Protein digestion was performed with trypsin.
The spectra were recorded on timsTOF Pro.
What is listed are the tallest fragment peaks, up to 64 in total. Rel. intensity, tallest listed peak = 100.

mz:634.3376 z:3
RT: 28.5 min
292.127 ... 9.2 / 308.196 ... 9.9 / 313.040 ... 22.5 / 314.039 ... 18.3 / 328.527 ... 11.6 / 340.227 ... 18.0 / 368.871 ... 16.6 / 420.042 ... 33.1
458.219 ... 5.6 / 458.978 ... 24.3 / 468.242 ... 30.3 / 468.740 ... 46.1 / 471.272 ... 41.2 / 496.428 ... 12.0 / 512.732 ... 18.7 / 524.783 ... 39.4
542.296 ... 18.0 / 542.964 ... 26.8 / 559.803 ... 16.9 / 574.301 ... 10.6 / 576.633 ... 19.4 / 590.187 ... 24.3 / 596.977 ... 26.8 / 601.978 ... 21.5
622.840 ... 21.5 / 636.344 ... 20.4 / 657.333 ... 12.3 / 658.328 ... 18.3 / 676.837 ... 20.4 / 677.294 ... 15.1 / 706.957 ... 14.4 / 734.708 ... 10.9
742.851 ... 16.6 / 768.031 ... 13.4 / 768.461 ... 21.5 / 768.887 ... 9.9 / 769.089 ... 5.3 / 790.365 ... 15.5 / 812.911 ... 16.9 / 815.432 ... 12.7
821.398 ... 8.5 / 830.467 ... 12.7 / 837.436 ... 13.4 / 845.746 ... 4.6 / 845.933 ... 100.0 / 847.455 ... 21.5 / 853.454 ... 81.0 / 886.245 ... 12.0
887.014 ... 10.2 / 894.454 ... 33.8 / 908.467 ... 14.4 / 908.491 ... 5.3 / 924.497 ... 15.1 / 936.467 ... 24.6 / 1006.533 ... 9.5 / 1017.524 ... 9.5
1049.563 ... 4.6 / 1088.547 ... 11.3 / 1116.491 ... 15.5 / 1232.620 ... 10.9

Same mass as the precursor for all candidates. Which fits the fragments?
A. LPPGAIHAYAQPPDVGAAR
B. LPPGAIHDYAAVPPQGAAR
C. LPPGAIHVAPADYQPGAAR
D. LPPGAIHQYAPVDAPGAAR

The answer is LPPGAIHQYAPVDAPGAAR, option D. b and y ions matched: 5 for A, 5 for B, 6 for C and 12 for D.

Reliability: high
What each peak is:
b3	308.196
y5	471.272
b10^2	524.783
y6	542.296
b12^2	622.840
y7	657.333
y13^2	676.837
y15^2	768.887
y17-NH3^2	837.436
y17^2	845.933
y9	853.454
y18^2	894.454
y10	924.497